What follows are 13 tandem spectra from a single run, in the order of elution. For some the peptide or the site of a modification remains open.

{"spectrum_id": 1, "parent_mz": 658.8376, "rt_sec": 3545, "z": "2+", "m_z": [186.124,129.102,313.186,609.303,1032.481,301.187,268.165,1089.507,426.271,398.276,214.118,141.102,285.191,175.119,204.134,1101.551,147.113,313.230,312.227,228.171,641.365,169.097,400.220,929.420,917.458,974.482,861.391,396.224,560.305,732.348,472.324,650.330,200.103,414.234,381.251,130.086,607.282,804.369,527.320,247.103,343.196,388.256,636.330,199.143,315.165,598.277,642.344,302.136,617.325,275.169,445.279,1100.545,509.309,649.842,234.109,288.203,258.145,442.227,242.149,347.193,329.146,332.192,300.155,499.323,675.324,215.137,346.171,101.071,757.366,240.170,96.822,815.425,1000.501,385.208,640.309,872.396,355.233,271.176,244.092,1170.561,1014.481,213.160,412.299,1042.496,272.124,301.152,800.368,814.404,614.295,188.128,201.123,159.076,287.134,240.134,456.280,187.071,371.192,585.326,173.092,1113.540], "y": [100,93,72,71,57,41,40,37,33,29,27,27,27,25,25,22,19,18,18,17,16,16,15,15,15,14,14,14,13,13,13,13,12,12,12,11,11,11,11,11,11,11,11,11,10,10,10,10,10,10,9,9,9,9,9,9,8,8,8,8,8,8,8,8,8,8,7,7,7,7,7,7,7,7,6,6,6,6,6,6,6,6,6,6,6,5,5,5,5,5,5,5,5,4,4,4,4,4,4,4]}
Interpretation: VK(+57.02)DLEDGDLQK
P(correct): 0.55
Competing matches: VKDLED(+57.02)GDLQK (0.10)
Same sequence; the site is what is uncertain.
Peaks accounted for under the best match:
y1-H2O+	129.102
y10++	609.303
y9+	1032.481
b2-NH3+	268.165
b2+	285.191
y1+	147.113
b3+	400.220
b8+	929.420
y8+	917.458
y5+	560.305
prec-NH3++	650.330
internal K(+57.02)DL	414.234
y1-NH3+	130.086
y7+	804.369
y3+	388.256
b5+	642.344
y2+	275.169
prec-H2O++	649.842
y2-NH3+	258.145
y6+	675.324
imm Q	101.071
b6+	757.366
b10+	1170.561
y9-H2O+	1014.481
b9+	1042.496
b7+	814.404

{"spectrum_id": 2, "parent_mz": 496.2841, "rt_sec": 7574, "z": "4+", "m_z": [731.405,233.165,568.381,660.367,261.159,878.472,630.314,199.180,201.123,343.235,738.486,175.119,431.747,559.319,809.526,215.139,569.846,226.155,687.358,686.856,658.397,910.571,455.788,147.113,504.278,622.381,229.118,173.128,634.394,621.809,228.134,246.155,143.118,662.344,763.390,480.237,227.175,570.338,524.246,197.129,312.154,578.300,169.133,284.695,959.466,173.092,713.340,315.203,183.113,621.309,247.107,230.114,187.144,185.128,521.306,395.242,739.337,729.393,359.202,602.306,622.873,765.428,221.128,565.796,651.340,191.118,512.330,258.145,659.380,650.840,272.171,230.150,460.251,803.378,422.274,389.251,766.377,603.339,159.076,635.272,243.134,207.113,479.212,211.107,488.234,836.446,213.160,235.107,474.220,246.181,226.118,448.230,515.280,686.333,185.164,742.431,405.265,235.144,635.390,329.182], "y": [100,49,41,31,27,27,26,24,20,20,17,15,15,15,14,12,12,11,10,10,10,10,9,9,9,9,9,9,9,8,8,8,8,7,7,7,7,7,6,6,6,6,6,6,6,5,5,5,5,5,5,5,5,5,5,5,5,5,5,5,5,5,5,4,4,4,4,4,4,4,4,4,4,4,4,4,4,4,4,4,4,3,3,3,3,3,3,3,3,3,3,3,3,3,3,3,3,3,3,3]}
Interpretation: VTK(+57.02)EESIDLTAGIPKPVK
P(correct): 0.40
Competing matches: (+57.02)-VTKEESIDLTAGIPKPVK (0.15); VTKE(+57.02)ESIDLTAGIPKPVK (0.15)
Same sequence; the site is what is uncertain.
Peaks accounted for under the best match:
y5+	568.381
b2+	201.123
y3+	343.235
y7+	738.486
y8+	809.526
y11++	569.846
y9+	910.571
y9++	455.788
y1+	147.113
a2+	173.128
b8++	480.237
b10-H2O++	578.300
y5++	284.695
b8+	959.466
b6-H2O+	713.340
b2-H2O+	183.113
internal TAG	230.114
y10++	512.330
b4++	258.145
internal PKPV	422.274
y2+	246.181
b4+	515.280
y8++	405.265

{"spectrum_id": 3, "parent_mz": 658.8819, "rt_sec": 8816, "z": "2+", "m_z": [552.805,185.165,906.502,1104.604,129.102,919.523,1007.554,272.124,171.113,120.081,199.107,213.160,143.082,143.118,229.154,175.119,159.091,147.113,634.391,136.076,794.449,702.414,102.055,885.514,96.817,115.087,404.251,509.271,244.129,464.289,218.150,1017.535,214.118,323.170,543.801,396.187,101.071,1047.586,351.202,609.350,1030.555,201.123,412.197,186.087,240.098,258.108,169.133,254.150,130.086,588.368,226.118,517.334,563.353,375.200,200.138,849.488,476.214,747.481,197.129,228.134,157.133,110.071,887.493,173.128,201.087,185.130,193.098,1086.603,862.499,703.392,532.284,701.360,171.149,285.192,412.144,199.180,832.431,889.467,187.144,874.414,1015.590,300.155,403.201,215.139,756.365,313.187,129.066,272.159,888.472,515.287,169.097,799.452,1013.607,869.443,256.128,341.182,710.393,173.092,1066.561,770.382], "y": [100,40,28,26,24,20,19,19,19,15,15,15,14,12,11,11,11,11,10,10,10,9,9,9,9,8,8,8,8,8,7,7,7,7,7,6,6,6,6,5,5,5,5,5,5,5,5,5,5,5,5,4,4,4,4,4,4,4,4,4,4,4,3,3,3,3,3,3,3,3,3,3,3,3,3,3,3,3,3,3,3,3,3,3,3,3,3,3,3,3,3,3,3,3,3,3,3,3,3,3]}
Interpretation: VLPTGFNAISVAK
P(correct): 0.99
Competing matches: none in contention
Formula: C61H101N15O17
Bonds covered: 11 of 12
Order not shown by the fragments: S10-V11
Peaks accounted for:
y11++	552.805
a2+	185.165
y9+	906.502
y11+	1104.604
y1-H2O+	129.102
y10+	1007.554
internal VA	171.113
imm F	120.081
internal PT	199.107
b2+	213.160
internal VA-CO	143.118
y1+	147.113
y7+	702.414
y4+	404.251
y2+	218.150
y11-H2O++	543.801
y12++	609.350
y2-NH3+	201.123
internal NA	186.087
internal AIS-H2O	254.150
y1-NH3+	130.086
y6+	588.368
y5+	517.334
y2-H2O+	200.138
y8+	849.488
internal AI-CO	157.133
internal AI	185.130
y11-H2O+	1086.603
internal AIS	272.159
internal PTG	256.128

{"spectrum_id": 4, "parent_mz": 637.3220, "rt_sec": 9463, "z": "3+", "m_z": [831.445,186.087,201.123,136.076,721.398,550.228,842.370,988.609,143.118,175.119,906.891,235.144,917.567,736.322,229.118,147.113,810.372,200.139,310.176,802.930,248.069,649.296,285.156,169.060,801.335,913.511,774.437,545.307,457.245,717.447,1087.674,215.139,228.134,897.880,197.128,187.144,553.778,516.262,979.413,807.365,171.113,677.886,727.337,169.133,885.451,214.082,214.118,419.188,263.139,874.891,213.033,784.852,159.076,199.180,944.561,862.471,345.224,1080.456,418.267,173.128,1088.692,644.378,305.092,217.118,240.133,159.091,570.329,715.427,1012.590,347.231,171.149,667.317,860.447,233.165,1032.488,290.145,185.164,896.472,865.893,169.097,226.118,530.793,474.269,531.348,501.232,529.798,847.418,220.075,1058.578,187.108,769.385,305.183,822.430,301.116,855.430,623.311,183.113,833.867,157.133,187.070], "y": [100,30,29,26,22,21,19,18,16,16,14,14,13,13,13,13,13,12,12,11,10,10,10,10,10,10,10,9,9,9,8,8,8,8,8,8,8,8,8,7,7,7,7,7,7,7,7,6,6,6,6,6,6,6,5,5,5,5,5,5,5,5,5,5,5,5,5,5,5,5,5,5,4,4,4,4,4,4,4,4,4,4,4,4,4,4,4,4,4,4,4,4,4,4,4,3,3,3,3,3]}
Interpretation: SC(+57.02)GYSWRPSIAVAEIGR at M+1
P(correct): 0.99
Competing matches: none in contention
Formula: C83H129N25O25S
Bonds covered: 10 of 16
Order not shown by the fragments: S1-C2, W6-R7, P8-A11, I15-G16
Peaks accounted for:
y15++	831.445
imm Y	136.076
y13++	721.398
y1+	175.119
y14++	802.930
b2+	248.069
y5+	545.307
y4-NH3+	457.245
y12++	677.886
y3+	345.224
y6+	644.378
b3+	305.092
imm W	159.091
y10+	1012.590
y4+	474.269
a2+	220.075
y15-H2O++	822.430

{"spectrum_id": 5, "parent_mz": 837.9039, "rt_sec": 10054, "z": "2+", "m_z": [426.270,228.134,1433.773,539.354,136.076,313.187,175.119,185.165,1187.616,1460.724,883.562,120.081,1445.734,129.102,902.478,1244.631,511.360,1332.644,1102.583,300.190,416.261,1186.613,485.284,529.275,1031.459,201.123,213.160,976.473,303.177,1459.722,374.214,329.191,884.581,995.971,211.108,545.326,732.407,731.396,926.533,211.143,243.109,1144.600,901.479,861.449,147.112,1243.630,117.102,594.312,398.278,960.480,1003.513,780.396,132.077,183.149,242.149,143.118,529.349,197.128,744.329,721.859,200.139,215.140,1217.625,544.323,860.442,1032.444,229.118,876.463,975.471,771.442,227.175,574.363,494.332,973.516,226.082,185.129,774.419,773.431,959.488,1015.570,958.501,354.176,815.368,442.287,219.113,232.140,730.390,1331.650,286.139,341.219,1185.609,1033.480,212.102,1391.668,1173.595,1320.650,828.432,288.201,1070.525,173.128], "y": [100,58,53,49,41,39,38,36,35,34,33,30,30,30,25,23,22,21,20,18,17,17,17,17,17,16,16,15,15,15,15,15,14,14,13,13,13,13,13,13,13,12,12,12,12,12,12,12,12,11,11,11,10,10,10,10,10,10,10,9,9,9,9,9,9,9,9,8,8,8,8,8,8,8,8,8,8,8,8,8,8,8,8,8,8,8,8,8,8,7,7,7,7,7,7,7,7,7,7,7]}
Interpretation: NPAAM(+15.99)AEAMGQAVIAGR at M+1
P(correct): 0.90
Competing matches: none in contention
Formula: C68H116N22O23S2
Bonds covered: 13 of 16
Order not shown by the fragments: G10-V13
Peaks accounted for:
y1+	175.119
y9+	902.478
y11+	1102.583
y4+	416.261
y3+	303.177
y16++	780.396
y8+	771.442
y10+	973.516
b4+	354.176
y2+	232.140
b2+	212.102
y14+	1391.668
y12+	1173.595
y13+	1320.650

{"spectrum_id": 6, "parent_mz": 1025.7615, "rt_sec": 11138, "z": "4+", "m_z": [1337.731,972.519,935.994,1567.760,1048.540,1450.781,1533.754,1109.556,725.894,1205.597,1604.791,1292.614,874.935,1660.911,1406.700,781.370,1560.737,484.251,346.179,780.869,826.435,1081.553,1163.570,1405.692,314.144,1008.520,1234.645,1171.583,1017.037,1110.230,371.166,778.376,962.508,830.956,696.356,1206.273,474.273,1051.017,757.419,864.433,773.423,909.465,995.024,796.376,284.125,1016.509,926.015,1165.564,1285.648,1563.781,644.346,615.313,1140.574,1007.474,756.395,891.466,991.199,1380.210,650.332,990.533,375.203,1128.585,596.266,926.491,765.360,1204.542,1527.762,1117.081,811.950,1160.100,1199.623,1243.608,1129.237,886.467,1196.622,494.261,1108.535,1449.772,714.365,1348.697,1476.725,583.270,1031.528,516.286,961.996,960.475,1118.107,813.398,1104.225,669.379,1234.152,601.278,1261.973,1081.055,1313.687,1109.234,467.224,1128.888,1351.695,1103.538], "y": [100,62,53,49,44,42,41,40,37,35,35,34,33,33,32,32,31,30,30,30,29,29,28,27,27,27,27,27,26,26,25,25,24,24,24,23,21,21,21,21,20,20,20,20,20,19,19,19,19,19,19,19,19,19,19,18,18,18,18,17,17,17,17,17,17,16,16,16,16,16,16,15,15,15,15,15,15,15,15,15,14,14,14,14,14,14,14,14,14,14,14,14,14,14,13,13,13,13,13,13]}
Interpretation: NQAGLTEATSAELDAGTPHPVIHLLPEQQDVVDLGGTM(+15.99)R at M+3
P(correct): 0.90
Competing matches: none in contention
Formula: C174H282N50O62S
Bonds covered: 14 of 38
Order not shown by the fragments: N1-Q2, A8-D14, A15-T17, P18-H19, P20-L25, P26-D30, L34-R39
Peaks accounted for:
b30++	1567.760
y14++ iso1	781.370
y14+	1560.737
b5+	484.251
y14++	780.869
b3+	314.144
y22++ iso1	1234.645
y33+++	1171.583
b4+	371.166
y8+	864.433
y37+++	1285.648
y6+	650.332
y32+++	1128.585
y7+	765.360
y20++	1117.081
y25++	1348.697
y22++	1234.152
y36+++	1261.973
b5-NH3+	467.224

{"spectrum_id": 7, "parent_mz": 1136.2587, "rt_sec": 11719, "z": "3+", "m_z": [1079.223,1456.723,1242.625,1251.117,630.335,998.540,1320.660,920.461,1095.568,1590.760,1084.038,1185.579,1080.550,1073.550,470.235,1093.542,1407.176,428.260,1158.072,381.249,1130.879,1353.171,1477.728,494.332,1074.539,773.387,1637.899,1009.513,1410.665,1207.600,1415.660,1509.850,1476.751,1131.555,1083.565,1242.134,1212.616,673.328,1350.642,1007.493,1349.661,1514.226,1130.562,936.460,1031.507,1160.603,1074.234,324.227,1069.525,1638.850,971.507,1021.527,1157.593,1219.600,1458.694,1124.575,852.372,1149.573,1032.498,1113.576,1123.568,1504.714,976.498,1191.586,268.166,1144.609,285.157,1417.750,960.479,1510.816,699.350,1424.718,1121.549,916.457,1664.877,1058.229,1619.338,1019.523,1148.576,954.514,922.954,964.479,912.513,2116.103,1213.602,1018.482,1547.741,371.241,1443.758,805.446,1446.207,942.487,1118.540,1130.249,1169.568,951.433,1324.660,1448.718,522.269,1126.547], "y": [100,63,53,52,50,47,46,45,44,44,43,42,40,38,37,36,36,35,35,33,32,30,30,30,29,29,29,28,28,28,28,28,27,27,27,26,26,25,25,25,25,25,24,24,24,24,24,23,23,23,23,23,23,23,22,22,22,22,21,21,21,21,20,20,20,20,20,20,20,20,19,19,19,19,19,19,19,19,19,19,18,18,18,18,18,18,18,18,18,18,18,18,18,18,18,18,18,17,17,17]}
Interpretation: GIPLIVDNTLGAC(+57.02)GALM(+15.99)RPIDHGADVVVESATK at M+1
P(correct): 0.85
Competing matches: none in contention
Formula: C146H245N41O48S2
Bonds covered: 10 of 32
Order not shown by the fragments: G1-I2, N8-T9, G11-A12, C13-D21, H22-K33
Peaks accounted for:
y31+++	1079.223
y28++	1456.723
y24++ iso1	1242.625
y23++	1185.579
y27++	1407.176
b4+	381.249
b5+	494.332
y24++	1242.134
y12+	1212.616
y26++	1349.661
b22-NH3++	1157.593
b3+	268.166
y28-CH4SO++	1424.718
y21++	1121.549
b8-NH3+	805.446
prec-NH3+++	1130.249

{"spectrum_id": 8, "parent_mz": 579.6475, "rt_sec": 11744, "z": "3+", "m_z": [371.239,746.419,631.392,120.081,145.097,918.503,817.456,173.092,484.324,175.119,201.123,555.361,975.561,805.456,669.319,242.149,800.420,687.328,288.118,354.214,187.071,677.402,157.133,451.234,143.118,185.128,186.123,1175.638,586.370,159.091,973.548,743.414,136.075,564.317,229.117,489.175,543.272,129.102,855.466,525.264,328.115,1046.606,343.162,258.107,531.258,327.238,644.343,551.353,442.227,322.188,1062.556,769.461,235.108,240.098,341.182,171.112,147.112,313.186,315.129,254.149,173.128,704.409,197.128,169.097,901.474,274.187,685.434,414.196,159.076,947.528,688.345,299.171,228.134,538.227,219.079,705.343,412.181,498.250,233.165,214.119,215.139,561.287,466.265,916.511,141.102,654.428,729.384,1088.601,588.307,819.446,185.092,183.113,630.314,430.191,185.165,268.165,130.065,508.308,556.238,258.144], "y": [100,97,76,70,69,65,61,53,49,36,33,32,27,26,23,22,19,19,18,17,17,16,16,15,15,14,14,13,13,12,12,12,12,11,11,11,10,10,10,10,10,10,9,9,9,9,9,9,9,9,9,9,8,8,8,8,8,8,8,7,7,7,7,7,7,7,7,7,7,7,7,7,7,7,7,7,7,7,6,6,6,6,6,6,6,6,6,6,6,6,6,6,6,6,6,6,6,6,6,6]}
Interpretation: TATSSISGITADFLPVR at M+1
P(correct): 0.99
Competing matches: none in contention
Formula: C76H126N20O26
Bonds covered: 12 of 16
Order not shown by the fragments: T1-A2, T3-I6
Peaks accounted for:
y3+	371.239
y6+	746.419
y5+	631.392
imm F	120.081
a2+	145.097
y8+	918.503
y7+	817.456
b2+	173.092
y4+	484.324
y1+	175.119
internal SI	201.123
b9-H2O+	800.420
b8-H2O+	687.328
internal TAD	288.118
y3-NH3+	354.214
internal AD	187.071
internal GI-CO	143.118
y3++	186.123
y11+	1175.638
b6-H2O+	543.272
b4-H2O+	343.162
internal GI	171.112
internal SI-CO	173.128
internal PV	197.128
y2+	274.187
internal AD-CO	159.076
b8+	705.343
internal IT	215.139
b6+	561.287
y10+	1088.601
internal SI-H2O	183.113
b7-H2O+	630.314
b5-H2O+	430.191
internal ISG	258.144

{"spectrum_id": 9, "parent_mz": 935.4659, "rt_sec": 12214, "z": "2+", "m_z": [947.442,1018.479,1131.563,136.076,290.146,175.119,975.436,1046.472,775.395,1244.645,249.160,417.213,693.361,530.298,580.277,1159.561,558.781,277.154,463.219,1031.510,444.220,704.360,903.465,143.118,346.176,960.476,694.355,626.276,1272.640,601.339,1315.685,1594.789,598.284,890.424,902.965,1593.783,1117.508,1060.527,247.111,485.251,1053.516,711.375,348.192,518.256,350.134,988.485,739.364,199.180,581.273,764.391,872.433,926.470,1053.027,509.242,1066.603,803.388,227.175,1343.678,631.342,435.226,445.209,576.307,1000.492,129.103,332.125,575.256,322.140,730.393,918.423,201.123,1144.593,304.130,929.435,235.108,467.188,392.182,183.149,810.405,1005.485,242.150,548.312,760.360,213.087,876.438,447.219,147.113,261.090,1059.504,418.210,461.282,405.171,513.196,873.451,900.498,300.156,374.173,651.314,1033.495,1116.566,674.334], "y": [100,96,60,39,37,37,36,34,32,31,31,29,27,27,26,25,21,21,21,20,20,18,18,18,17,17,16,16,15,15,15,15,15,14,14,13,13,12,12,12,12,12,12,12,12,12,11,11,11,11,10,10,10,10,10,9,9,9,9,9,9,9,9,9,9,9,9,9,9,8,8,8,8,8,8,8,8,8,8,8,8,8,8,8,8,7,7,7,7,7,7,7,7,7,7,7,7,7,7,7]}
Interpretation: YIS(+27.99)YALLAGDASVLDDR
P(correct): 0.75
Competing matches: none in contention
Peaks accounted for:
y9+	947.442
y10+	1018.479
y11+	1131.563
imm Y	136.076
y2+	290.146
y1+	175.119
y7+	775.395
y12+	1244.645
a2+	249.160
b2+	277.154
internal IS(+27.99)YA	463.219
y6+	704.360
b5+	626.276
y13+	1315.685
y15+ iso1	1594.789
a5+	598.284
y8+	890.424
y15+	1593.783
a6+	711.375
internal YAL	348.192
y4+	518.256
internal S(+27.99)YA	350.134
b6+	739.364
internal S(+27.99)YA-H2O	332.125
y9-H2O+	929.435
b3+	392.182
internal LAG	242.150
y3+	405.171
b3-H2O+	374.173

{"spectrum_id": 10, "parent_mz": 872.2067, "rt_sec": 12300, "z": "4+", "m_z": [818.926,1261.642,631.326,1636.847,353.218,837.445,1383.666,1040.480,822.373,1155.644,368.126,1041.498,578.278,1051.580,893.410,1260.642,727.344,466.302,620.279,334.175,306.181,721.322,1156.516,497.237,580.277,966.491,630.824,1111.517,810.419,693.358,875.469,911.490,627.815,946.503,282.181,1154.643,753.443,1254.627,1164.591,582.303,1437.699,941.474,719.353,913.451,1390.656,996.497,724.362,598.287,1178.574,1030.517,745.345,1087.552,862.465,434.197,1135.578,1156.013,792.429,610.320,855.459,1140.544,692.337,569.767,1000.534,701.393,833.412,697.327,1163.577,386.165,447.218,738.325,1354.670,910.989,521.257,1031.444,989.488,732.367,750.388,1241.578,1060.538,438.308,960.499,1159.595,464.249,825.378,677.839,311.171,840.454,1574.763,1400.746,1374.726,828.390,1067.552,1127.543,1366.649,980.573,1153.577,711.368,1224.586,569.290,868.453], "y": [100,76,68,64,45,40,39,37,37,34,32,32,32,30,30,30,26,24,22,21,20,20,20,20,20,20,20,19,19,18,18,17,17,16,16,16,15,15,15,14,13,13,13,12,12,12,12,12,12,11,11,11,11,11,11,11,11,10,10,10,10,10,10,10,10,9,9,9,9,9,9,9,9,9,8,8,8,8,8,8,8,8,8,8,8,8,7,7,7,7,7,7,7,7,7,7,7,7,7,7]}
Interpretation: VNAGHGLTYQNVEPIAAIPGMEELNIGHTIVAR at M+1
P(correct): 0.90
Competing matches: none in contention
Formula: C153H246N44O47S
Bonds covered: 13 of 32
Order not shown by the fragments: V1-T8, P14-I15, P19-M21, E22-L24, N25-I26, G27-R33
Peaks accounted for:
y15++	818.926
b7-H2O+	631.326
y15+	1636.847
internal PIAA	353.218
b13+	1383.666
b10+	1041.498
b11++	578.278
y20++	1051.580
internal PIAAI	466.302
y15-NH3++	810.419
y16++	875.469
y17++ iso1	911.490
b12++	627.815
y18++	946.503
internal PIA	282.181
y7+	753.443
b12+	1254.627
b9+	913.451
b13++	692.337
b11-NH3++	569.767
y20+++	701.393
y17++	910.989
b10++	521.257
b8-H2O+	732.367
b8+	750.388
b21++	1067.552
b13-NH3+	1366.649
y9+	980.573
b17++	868.453

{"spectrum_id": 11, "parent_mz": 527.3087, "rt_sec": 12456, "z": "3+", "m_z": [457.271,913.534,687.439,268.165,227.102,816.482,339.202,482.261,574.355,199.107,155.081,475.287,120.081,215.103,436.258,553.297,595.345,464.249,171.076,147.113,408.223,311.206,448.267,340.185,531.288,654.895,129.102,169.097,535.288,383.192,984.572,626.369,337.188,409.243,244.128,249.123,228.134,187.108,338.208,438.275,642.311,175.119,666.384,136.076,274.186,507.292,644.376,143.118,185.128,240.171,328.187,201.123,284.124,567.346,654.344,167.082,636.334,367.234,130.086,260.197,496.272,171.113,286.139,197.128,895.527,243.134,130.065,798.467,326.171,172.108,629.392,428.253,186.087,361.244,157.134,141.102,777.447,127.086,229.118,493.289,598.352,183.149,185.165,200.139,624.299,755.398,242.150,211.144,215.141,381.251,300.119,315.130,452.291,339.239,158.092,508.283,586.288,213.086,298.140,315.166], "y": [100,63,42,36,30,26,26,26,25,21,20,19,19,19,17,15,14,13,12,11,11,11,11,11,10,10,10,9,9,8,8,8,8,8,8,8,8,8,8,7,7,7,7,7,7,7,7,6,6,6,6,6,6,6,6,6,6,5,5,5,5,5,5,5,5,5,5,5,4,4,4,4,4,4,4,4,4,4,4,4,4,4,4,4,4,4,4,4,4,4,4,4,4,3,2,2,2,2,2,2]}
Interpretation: VDLPGLAPELVNTLK at M+1
P(correct): 0.99
Competing matches: none in contention
Formula: C72H123N17O22
Bonds covered: 12 of 14
Order not shown by the fragments: V1-D2, P4-G5
Peaks accounted for:
y8++	457.271
y8+	913.534
y6+	687.439
internal LPG	268.165
internal PE	227.102
y7+	816.482
internal PGLA	339.202
b5+	482.261
y5+	574.355
internal PE-CO	199.107
internal PG	155.081
y4+	475.287
b2+	215.103
internal PGLAP	436.258
internal PELVN	553.297
b6+	595.345
b5-H2O+	464.249
y1+	147.113
y8-H2O++	448.267
internal PEL	340.185
y1-H2O+	129.102
internal AP	169.097
internal DLPG	383.192
y9+	984.572
y12++	626.369
a2+	187.108
b7+	666.384
internal GL-CO	143.118
internal LA	185.128
b3+	328.187
internal DL-CO	201.123
a6+	567.346
internal PELVNT	654.344
y1-NH3+	130.086
y2+	260.197
internal GL	171.113
internal TL-H2O	197.128
y8-H2O+	895.527
internal EL	243.134
y7-H2O+	798.467
internal DLP	326.171
internal LVNT	428.253
y3+	361.244
internal LA-CO	157.134
internal AP-CO	141.102
internal PG-CO	127.086
internal DL	229.118
internal LP-CO	183.149
internal GLA	242.150
internal LP	211.144
internal TL	215.141
internal LPGL	381.251
internal APE	298.140
internal VNT	315.166

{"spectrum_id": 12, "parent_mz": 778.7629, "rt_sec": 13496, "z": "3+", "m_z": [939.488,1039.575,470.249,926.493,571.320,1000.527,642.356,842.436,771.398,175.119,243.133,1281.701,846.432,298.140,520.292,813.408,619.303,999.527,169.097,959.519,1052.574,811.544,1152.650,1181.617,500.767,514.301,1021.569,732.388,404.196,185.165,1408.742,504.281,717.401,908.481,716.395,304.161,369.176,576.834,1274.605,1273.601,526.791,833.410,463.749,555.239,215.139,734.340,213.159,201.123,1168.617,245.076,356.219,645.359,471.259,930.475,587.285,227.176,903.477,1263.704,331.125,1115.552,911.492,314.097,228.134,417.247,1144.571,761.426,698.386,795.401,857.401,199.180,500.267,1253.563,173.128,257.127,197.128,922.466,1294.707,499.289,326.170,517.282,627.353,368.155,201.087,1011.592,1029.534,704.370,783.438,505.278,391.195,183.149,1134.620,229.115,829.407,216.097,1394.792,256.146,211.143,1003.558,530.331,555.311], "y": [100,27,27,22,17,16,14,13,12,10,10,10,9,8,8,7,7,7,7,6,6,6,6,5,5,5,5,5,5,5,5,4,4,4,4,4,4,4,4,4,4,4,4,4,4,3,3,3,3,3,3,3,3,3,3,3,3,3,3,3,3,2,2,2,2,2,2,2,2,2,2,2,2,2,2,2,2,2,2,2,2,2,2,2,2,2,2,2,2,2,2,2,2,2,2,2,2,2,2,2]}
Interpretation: IGSLQQADLLLELPAEAGPLER at M+1
P(correct): 0.99
Competing matches: none in contention
Formula: C103H173N27O34
Bonds covered: 17 of 21
Order not shown by the fragments: I1-Q5
Peaks accounted for:
y9+	939.488
b10+	1039.575
y9++	470.249
b9+	926.493
y5+	571.320
y6+	642.356
y8+	842.436
y7+	771.398
y1+	175.119
internal LE	243.133
b12+	1281.701
internal PAE	298.140
b8+	813.408
internal PA	169.097
y10+	1052.574
b11+	1152.650
y11+	1181.617
y4+	514.301
b10-H2O+	1021.569
b9-H2O+	908.481
y2+	304.161
internal PAEA	369.176
y10++	526.791
internal LE-CO	215.139
internal SL	201.123
internal LLE	356.219
internal LL	227.176
b12-H2O+	1263.704
y3+	417.247
b7+	698.386
b8-H2O+	795.401
internal LL-CO	199.180
internal SL-CO	173.128
y9-NH3+	922.466
y12+	1294.707
b5+	499.289
b6+	627.353
internal AE	201.087
internal LP-CO	183.149
b13+	1394.792
internal LP	211.143

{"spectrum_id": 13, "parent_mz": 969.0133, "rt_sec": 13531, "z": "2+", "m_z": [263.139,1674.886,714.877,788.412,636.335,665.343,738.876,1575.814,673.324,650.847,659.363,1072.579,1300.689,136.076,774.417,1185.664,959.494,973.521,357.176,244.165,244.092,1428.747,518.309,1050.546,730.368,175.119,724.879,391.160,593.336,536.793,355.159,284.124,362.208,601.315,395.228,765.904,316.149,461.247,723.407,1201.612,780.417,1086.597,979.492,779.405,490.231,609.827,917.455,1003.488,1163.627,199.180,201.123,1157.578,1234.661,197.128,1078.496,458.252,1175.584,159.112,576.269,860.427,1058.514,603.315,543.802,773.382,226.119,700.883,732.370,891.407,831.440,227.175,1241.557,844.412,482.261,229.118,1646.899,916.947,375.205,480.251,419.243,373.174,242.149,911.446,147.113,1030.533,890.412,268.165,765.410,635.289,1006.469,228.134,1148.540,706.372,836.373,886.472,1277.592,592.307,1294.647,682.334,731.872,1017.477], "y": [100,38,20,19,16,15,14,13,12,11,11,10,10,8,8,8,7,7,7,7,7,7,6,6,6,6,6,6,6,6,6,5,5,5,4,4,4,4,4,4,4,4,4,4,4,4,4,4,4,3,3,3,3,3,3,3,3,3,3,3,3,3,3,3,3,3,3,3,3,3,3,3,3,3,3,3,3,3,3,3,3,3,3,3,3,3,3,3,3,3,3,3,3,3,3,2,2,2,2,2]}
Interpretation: SDLIC(+57.02)LALAETIPQYTK at M+1
P(correct): 0.40
Competing matches: none in contention
Peaks accounted for:
y5+	636.335
b12+	1300.689
imm Y	136.076
prec-H2O++	959.494
y9+	1050.546
b3+	316.149
y8+	979.492
y10+	1163.627
y11+	1234.661
b7+	773.382
y1+	147.113
b8+	886.472

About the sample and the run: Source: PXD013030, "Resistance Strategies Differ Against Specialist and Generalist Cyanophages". Protein cleavage by trypsin. Instrument: Q Exactive (fragmentation by HCD).